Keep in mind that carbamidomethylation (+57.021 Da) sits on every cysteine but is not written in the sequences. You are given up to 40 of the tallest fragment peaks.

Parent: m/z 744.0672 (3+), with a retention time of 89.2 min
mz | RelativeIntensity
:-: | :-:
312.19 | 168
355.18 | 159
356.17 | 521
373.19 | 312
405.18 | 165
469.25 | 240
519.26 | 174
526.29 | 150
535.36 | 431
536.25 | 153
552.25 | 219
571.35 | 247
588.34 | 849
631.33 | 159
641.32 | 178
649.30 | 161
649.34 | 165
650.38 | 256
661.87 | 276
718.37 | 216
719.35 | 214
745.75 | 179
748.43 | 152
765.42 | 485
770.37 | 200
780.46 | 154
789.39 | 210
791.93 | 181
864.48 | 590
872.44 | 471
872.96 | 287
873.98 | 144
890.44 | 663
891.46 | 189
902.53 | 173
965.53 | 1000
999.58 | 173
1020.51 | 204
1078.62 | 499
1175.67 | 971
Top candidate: QIMLYSATFPLTVDDFIKK
Probability: 99%
PTMs: none | Chemical formula: C105H164N22O29S | Monoisotopic mass: 2229.1755 Da | Precursor error: +1.9 ppm | Share of listed intensity explained: 72% | Bond coverage: 11 of 18 | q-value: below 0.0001 | Measured neutral mass: 2229.180 Da | Residues whose order the peaks leave open: Q1-M3, S6-T8, F16-K19
Fragment ions: 965.53 [y8] | 1175.67 [y10] | 588.34 [y10++] | 890.44 [b8-H2O] | 864.48 [y7] | 356.17 [b3-NH3] | 1078.62 [y9] | 765.42 [y6] | 535.36 [y4] | 373.19 [b3] | 872.96 [y15++] | 661.87 [y11++] | 650.38 [y5] | 469.25 [b4-NH3] | 718.37 [b6-H2O] | 719.35 [b6-NH3] | 789.39 [b7-H2O] | 641.32 [internal PLTVDD] | 312.19 [internal PLT] | 649.34 [b5] | 355.18 [b3-H2O] | 631.33 [b5-H2O]

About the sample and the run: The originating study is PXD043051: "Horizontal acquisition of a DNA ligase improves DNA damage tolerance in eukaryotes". Taxon: Adineta vaga. Sample details: material: whole animal soluble protein extract. Enzyme used for proteolysis: trypsin. Tandem mass spectra were obtained on timsTOF Pro.